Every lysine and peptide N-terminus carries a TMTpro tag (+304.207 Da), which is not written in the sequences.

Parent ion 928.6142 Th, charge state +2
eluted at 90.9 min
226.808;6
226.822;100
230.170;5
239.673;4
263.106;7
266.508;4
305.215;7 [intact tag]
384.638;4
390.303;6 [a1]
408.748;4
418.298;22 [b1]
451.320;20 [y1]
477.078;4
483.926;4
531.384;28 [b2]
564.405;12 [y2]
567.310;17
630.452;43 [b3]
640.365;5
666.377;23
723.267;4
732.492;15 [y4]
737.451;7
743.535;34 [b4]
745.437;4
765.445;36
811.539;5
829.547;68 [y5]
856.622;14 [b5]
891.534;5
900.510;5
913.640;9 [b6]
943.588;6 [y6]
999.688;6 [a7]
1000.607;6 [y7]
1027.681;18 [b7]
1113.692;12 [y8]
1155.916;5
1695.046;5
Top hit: LLVILGNPPALK
Posterior probability: 0.99
Other contenders: none
Formula: C76[13C]14H156N16[15N]4O20 | Precursor mass error: -0.9 ppm | Matched intensity: 55% | Bond coverage: 10 of 11 | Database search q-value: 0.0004

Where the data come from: Protease for the digest: trypsin. Tandem mass spectra were obtained on Orbitrap Fusion Lumos.